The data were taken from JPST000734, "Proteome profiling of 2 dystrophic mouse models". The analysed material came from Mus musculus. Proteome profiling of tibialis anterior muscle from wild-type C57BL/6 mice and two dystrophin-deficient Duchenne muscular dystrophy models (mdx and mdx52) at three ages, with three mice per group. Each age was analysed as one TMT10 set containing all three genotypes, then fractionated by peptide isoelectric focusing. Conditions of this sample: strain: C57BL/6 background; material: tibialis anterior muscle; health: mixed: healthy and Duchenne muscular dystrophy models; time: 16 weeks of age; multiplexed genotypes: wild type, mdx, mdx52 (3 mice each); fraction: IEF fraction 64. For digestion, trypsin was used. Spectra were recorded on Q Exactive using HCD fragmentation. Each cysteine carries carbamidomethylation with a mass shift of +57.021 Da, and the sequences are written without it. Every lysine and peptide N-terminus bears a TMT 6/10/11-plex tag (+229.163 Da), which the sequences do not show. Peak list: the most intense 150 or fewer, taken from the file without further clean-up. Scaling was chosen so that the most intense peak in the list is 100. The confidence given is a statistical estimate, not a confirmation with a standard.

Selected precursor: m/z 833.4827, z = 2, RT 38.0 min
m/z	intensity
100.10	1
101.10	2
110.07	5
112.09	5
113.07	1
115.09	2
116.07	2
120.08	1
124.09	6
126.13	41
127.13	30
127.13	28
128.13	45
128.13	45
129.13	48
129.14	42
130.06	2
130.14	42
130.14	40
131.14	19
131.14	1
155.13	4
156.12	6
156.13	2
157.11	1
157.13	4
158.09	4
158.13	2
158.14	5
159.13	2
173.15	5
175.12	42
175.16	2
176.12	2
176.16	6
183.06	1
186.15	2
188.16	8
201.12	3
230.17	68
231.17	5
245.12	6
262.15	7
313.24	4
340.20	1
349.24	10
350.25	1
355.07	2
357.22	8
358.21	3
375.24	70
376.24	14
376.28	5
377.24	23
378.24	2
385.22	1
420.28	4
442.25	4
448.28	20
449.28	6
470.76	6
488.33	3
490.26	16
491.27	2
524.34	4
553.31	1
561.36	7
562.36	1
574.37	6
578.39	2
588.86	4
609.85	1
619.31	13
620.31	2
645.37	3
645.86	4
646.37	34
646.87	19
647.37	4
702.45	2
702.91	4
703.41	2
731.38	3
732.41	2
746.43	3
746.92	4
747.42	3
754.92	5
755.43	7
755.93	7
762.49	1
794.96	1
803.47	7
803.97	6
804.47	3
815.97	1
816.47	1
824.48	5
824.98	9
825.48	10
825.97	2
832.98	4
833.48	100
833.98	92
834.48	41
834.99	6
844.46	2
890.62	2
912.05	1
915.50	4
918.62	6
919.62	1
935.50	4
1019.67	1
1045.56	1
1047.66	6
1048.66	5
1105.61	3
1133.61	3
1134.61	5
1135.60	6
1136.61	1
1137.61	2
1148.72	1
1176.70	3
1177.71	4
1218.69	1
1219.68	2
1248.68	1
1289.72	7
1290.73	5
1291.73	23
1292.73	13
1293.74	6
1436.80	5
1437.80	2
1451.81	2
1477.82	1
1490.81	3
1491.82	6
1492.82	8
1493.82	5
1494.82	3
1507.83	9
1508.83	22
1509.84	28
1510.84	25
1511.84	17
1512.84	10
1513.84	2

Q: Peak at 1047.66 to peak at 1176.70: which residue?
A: Gap: 129.04 | Match: glutamate (E) | Residue mass: 129.04

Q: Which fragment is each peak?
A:
| m/z | ion |
|---|---|
| 112.09 | Imm-R-NH3 |
| 120.08 | Imm-F |
| 126.13 | reporter |
| 127.13 | reporter |
| 127.13 | reporter |
| 128.13 | reporter |
| 128.13 | reporter |
| 129.13 | reporter |
| 129.14 | reporter |
| 130.14 | reporter |
| 130.14 | reporter |
| 131.14 | reporter |
| 131.14 | reporter |
| 157.11 | y1-H2O |
| 158.09 | y1-NH3 |
| 175.12 | y1 |
| 176.12 | y1 isotope |
| 201.12 | int(IS) |
| 230.17 | tag ion |
| 231.17 | tag ion isotope |
| 245.12 | y2-NH3 |
| 262.15 | y2 |
| 349.24 | a1 |
| 350.25 | a1 isotope |
| 357.22 | y3-H2O |
| 358.21 | y3-NH3 |
| 375.24 | y3 |
| 376.24 | y3 isotope |
| 377.24 | b1 |
| 378.24 | b1 isotope |
| 420.28 | a2 |
| 448.28 | b2 |
| 449.28 | b2 isotope |
| 490.26 | y4 |
| 491.27 | y4 isotope |
| 524.34 | b5++ |
| 553.31 | y7++ |
| 561.36 | b3 |
| 562.36 | b3 isotope |
| 588.86 | b6++ |
| 609.85 | y8++ |
| 619.31 | y5 |
| 620.31 | y5 isotope |
| 645.37 | y9++ |
| 645.86 | y9++ isotope |
| 646.37 | b7++ |
| 646.87 | b7++ isotope |
| 647.37 | b7++ 2nd isotope |
| 702.91 | b8++ |
| 703.41 | b8++ isotope |
| 731.38 | int(KEED) |
| 746.43 | b9++ |
| 824.48 | p-H2O++ |
| 824.98 | p-NH3++ |
| 825.48 | p-NH3++ isotope |
| 825.97 | p-NH3++ 2nd isotope |
| 833.48 | p++ |
| 833.98 | p++ isotope |
| 834.48 | p++ 2nd isotope |
| 834.99 | p++ 3rd isotope |
| 890.62 | a4 |
| 918.62 | b4 |
| 919.62 | b4 isotope |
| 1019.67 | a5 |
| 1047.66 | b5 |
| 1048.66 | b5 isotope |
| 1105.61 | y7 |
| 1148.72 | a6 |
| 1176.70 | b6 |
| 1177.71 | b6 isotope |
| 1218.69 | y8 |
| 1219.68 | y8 isotope |
| 1289.72 | y9 |
| 1290.73 | y9 isotope |
| 1291.73 | b7 |
| 1292.73 | b7 isotope |
| 1293.74 | b7 2nd isotope |

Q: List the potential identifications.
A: FALKEEDISR
Probability: 99%

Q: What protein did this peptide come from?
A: Mitochondrial fission regulator 1-like (Mtfr1l, Q9CWE0), residues 277 to 286.